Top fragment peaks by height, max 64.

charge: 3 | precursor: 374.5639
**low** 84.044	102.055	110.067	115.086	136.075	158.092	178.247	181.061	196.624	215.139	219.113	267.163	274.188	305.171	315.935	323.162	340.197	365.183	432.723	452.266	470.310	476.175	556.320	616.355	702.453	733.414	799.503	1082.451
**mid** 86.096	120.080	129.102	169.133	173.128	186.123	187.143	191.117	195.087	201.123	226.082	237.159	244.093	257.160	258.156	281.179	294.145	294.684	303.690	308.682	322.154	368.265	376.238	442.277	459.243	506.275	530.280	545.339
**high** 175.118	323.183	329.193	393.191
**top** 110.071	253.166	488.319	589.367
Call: HGKPITLTVR
Confidence: tentative, 50%
Close rivals: HGKPLTLTVR (tentative, 50%)
I/L variants: identical fragment masses.
Neutral mass: 1120.670 Da
Peak identities for the leading candidate: y(1) at 175.118; y(2) at 274.188; y(4) at 488.319; y(5) at 589.367; y(6) at 702.453; y(7) at 799.503; b(2) at 195.087; b(3) at 323.183; b(5)^2+ at 267.163; y(1)-NH3 at 158.092; y(2)-NH3 at 257.160; y(4)-H2O at 470.310; b(3)-H2O at 305.171; b(5)-H2O^2+ at 258.156; b(6)-H2O at 616.355; b(6)-H2O^2+ at 308.682; int. TV-CO at 173.128; int. GK at 186.123; int. IT-CO at 187.143; int. TV at 201.123; int. IT at 215.139; immonium L/I at 86.096; immonium H at 110.071

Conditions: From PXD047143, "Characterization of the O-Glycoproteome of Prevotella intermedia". Sample: Prevotella intermedia ATCC 25611 = DSM 20706. Proteins were proteolysed with trypsin. MS instrument: Orbitrap Fusion Lumos.